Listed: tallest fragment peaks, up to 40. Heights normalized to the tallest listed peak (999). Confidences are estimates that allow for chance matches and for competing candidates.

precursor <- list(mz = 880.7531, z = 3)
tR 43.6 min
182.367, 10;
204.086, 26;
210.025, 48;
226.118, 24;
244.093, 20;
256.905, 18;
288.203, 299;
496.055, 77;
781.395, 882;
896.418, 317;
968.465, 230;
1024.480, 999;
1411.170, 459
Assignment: GLMTTVHAYTADQNLQDGPHSDLR
Estimated probability: 60%
Observed mass: 2639.237 Da
Annotated peaks:
ion	m/z
y9	1024.480
y7	781.395
y8	896.418
y2	288.203
int DQ	244.093

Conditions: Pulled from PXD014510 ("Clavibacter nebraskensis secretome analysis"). The material is from Clavibacter nebraskensis NCPPB 2581. Sample details: material: bacterial secretome; strain: DOAB232 (weakly aggressive); medium: tomato xylem sap (non-host). Proteins were cut into peptides with trypsin. The instrument in this experiment was Q Exactive.